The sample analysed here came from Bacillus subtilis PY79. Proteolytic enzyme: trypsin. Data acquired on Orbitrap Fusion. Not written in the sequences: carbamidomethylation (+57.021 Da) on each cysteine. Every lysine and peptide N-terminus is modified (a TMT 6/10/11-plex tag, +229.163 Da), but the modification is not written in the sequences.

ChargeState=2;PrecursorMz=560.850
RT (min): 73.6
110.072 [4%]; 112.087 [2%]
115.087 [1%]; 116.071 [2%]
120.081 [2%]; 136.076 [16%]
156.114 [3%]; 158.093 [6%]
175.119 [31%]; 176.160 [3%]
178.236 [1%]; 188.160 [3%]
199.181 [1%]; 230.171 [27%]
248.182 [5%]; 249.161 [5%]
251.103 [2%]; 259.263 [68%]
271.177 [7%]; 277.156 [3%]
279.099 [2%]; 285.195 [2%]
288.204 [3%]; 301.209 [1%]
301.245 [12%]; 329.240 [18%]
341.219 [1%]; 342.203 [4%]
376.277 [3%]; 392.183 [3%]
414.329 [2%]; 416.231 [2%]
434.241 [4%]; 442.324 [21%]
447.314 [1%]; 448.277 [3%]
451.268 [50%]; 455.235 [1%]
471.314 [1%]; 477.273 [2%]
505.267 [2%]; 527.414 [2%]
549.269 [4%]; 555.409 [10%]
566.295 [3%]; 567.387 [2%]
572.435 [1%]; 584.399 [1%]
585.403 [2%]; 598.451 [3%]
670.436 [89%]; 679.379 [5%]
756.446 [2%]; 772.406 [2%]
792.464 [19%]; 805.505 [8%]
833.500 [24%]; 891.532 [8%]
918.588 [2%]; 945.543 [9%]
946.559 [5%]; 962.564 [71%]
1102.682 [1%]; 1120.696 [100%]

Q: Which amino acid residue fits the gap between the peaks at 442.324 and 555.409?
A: Subtraction gives 113.085, which matches the residue mass of leucine or isoleucine (L/I) (113.084).

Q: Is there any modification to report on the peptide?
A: No.

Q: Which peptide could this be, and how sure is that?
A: {"VLIDYLR": "99%"}

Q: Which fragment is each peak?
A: imm(R-NH3) 112.087; imm(Y) 136.076; y1-NH3+ 158.093; y1+ 175.119; cleaved tag 230.171; int(YL-CO) 249.161; int(DY-CO) 251.103; y2-NH3+ 271.177; int(YL) 277.156; int(DY) 279.099; y2+ 288.204; a1+ 301.245; b1+ 329.240; int(LID) 342.203; int(IDY) 392.183; a2+ 414.329; y3-NH3+ 434.241; b2+ 442.324; y3+ 451.268; int(LIDY) 505.267; a3+ 527.414; y4-NH3+ 549.269; b3+ 555.409; y4+ 566.295; b4+ 670.436; y5+ 679.379; y6+ 792.464; a5+ 805.505; b5+ 833.500; p+ 1120.696

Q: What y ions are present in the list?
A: y1, y2, y3, y4, y5 and y6.

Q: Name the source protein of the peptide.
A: 8-amino-7-oxononanoate synthase 1 (kbl, O31777), residues 254 to 260.